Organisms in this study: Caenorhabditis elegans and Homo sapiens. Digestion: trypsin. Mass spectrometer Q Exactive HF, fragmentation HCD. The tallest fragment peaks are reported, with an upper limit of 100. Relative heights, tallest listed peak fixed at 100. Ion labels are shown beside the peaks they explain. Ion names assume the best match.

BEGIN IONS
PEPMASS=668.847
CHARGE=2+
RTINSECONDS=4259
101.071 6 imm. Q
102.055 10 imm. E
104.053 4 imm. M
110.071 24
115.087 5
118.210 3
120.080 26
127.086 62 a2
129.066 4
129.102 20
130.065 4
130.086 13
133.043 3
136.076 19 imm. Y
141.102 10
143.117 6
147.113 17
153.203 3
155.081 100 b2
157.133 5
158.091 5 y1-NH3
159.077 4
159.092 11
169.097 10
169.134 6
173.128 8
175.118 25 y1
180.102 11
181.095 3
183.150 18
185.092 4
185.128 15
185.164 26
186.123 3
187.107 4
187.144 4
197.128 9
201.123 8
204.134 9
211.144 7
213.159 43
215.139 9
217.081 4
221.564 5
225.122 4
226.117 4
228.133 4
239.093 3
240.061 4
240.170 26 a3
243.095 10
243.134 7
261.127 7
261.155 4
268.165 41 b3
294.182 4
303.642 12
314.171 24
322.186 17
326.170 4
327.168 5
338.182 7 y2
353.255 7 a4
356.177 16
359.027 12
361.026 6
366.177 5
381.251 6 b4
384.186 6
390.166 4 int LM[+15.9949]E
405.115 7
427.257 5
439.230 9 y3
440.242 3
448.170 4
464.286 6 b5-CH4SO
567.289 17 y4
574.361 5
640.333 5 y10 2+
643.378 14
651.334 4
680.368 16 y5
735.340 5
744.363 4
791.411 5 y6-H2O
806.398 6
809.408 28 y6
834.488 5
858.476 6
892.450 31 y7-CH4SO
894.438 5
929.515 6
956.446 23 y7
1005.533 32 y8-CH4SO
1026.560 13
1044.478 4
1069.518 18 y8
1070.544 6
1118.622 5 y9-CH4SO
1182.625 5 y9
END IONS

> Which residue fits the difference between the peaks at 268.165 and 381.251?
The peaks are 113.086 apart, matching leucine or isoleucine (L/I) with residue mass 113.084.

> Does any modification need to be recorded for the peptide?
Yes, it has oxidation on M5.

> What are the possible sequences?
GPILM[+15.9949]ELQTYR, 0.99

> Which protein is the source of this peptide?
Pyruvate dehydrogenase E1 component subunit alpha, somatic form, mitochondrial (PDHA1, P08559, Homo sapiens), residues 278 to 288 (shared; other genes: 1).

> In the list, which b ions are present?
b2, b3 and b4.